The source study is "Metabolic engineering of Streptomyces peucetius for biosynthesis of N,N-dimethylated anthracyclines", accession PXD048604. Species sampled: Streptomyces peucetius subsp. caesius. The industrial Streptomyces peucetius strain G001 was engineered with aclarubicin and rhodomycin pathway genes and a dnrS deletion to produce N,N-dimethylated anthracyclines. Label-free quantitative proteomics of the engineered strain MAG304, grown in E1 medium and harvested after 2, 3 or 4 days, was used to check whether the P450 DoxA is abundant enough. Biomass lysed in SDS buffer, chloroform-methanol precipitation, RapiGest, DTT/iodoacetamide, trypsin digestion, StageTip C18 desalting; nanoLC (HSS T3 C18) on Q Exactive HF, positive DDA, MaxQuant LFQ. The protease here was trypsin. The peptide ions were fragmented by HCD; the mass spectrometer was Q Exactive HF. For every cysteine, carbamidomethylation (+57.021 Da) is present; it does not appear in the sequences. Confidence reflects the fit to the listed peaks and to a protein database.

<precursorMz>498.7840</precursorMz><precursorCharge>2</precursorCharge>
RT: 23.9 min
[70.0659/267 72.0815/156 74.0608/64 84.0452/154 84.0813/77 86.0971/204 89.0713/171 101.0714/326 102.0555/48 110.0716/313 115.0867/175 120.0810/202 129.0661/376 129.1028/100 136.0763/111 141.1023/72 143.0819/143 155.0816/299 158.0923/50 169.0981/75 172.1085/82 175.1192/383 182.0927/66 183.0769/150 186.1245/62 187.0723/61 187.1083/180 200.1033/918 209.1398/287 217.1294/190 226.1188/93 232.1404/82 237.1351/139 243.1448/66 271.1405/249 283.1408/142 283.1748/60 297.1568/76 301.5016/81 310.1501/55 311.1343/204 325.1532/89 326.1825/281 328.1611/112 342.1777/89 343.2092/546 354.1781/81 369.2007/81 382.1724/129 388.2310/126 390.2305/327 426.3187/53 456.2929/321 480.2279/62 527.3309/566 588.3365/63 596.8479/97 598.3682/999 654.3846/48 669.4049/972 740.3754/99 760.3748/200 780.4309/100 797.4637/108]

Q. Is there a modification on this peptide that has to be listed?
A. No, nothing to report.

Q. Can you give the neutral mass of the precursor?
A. Neutral mass: 995.553 Da; formula: (m/z − 1.00728) × 2.

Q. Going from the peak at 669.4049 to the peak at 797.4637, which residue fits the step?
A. Subtraction gives 128.0588, which matches the residue mass of glutamine (Q) (128.0586).

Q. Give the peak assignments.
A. y1+ (175.12), y3+ (343.21), y4+ (456.29), y5+ (527.33), y6+ (598.37), y7+ (669.40), y8+ (797.46), b2+ (129.07), b3+ (200.10), b4+ (328.16), y1-NH3+ (158.09), y3-NH3+ (326.18), y8-NH3+ (780.43), b3-H2O+ (182.09), b4-H2O+ (310.15), b4-NH3+ (311.13), b5-NH3+ (382.17), a2+ (101.07), a3+ (172.11), int. AA-CO (115.09), int. PA-CO (141.10), int. AA (143.08), int. PA (169.10), int. AAQ (271.14), int. AAQA (342.18), immonium P (70.07), immonium Q-NH3 (84.05), immonium L/I (86.10)

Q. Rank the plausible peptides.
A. GAAQAAALPAR
Probability: 99%

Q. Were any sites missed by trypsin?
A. No missed sites.

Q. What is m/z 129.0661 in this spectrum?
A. For m/z 129.0661, the assignment is b2+: the first 2 residues (GA), charge 1+.

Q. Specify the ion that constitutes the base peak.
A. m/z 598.3682 is due to y6+, that is, the last 6 residues (AALPAR), charge 1+.